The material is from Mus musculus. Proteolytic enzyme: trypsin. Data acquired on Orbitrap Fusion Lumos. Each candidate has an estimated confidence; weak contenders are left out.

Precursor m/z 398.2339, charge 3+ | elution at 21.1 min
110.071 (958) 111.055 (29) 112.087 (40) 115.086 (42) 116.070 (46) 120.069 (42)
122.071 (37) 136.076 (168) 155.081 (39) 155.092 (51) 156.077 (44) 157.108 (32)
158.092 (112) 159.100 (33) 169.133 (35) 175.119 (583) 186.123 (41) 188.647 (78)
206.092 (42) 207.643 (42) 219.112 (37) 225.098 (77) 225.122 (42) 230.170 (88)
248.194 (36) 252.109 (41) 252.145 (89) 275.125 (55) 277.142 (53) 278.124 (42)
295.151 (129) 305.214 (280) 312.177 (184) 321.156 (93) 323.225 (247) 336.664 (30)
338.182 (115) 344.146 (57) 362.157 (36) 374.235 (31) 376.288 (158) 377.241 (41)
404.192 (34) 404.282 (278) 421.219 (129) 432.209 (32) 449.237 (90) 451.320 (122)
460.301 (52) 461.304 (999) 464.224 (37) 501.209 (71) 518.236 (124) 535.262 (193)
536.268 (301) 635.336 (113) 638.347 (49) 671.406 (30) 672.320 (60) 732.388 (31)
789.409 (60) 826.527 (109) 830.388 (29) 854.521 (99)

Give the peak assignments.
175.12 is y1; 312.18 is y2; 449.24 is y3; 225.12 is y3++; 536.27 is y4; 635.34 is y5; 732.39 is y6; 789.41 is y7; 404.28 is b1; 461.30 is b2; 157.11 is y1-H2O; 158.09 is y1-NH3; 295.15 is y2-NH3; 432.21 is y3-NH3; 376.29 is a1; 155.08 is int GP; 225.10 is int SH; 275.13 is int HH; 344.15 is int SHH-H2O; 362.16 is int SHH; 421.22 is int PVSH; 110.07 is Imm-H; 112.09 is Imm-R-NH3; 305.21 is cleaved tag

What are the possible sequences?
(tmtpro)-VGPVSHHR, 0.99

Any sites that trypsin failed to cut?
There are none.

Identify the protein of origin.
Dolichyl-diphosphooligosaccharide--protein glycosyltransferase 48 kDa subunit (Ddost, O54734), residues 293 to 300.

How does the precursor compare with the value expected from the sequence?
Theoretical m/z 398.2339; mass error +0.1 ppm.